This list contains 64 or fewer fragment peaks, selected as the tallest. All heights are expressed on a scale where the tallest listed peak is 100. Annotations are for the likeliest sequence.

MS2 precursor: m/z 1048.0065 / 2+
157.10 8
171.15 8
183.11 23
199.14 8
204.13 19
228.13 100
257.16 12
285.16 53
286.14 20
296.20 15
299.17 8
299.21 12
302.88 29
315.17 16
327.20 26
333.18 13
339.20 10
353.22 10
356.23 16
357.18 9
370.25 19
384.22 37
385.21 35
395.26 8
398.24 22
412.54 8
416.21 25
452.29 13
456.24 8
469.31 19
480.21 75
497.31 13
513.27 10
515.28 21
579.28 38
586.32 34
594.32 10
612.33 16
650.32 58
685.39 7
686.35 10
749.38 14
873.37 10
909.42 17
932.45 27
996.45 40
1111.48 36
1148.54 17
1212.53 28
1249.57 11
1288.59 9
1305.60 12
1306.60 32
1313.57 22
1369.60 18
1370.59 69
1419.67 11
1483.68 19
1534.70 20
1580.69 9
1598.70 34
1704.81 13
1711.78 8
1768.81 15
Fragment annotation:
157.10  VG internal
171.15  VV-CO internal
199.14  VV internal
204.13  y2
228.13  b3
286.14  GID internal
299.21  a4
315.17  y3-H2O
327.20  b4
333.18  y3
356.23  a5
384.22  b5
385.21  VGID internal
416.21  y4-CH4SO
469.31  a6
480.21  y4
497.31  b6
515.28  y5-CH4SO
579.28  y5
586.32  y6-CH4SO
594.32  b7-H2O
612.33  b7
650.32  y6
685.39  y7-CH4SO
749.38  y7
909.42  y8
932.45  y9-CH4SO
996.45  y9
1111.48  y10
1212.53  y11
1249.57  y12-CH4SO
1306.60  y13-CH4SO
1313.57  y12
1370.59  y13
1419.67  y14-CH4SO
1483.68  y14
1534.70  y15-CH4SO
1580.69  y15-H2O
1598.70  y15
1704.81  y17-CH4SO
1711.78  y16
1768.81  y17
What it could be: {"GAVVGIDLGTTN(+0.98)SC(+57.02)VAVM(+15.99)EGK": "99%"}
Modifications: deamidation on N12, carbamidomethylation on C14 and oxidation on M18; Molecular formula: C86H147N23O33S2; Monoisotopic mass: 2093.9973 Da; Mass error: +0.5 ppm; Backbone bonds with an ion: 17 of 20; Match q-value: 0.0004; Protein: Stress-70 protein, mitochondrial (Hspa9, P38647); Residues: 53-73; Protein's organism: Mus musculus; Precursor neutral mass: 2093.998 Da; Order taken from the database: G1-V3, G20-K21

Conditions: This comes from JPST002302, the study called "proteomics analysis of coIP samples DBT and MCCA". Sample origin: Mus musculus. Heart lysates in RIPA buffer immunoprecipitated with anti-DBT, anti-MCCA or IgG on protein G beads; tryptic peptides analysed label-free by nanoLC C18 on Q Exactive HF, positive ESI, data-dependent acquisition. Experimental condition: treatment: IgG control pull-down. The sample was digested using trypsin. MS2 fragmentation method: HCD.